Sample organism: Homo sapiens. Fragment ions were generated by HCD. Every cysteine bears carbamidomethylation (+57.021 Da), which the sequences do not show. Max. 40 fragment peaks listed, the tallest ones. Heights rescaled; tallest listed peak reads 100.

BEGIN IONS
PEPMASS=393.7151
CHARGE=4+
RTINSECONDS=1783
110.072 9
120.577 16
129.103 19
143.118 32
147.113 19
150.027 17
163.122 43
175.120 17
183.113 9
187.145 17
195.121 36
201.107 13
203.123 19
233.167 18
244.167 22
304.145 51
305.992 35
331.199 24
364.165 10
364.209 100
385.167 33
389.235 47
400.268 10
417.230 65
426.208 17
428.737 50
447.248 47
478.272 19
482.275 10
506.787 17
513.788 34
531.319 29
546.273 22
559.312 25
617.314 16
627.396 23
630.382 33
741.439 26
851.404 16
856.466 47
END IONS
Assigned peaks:
b3: 417.230
b2: 304.145
y7(2+): 428.737
y7: 856.466
a3: 389.235
y9(2+): 513.788
y6: 741.439
y5: 627.396
b4: 546.273
y2: 244.167
y1-H2O: 129.103
y1: 147.113
y8(2+): 478.272
b5: 617.314
b4-CH4SO: 482.275
y3: 400.268
Putative peptide: RM(+15.99)IEAVDNNLRPK (high, 99%)
Modifications: oxidation on M2
Theoretical neutral mass: 1570.8250 Da
Precursor error: +4.0 ppm
Cleavages seen: 10 of 12
Protein match: Anoctamin-6 (ANO6, Q4KMQ2)
Protein positions: 896-908
Measured neutral mass: 1570.831 Da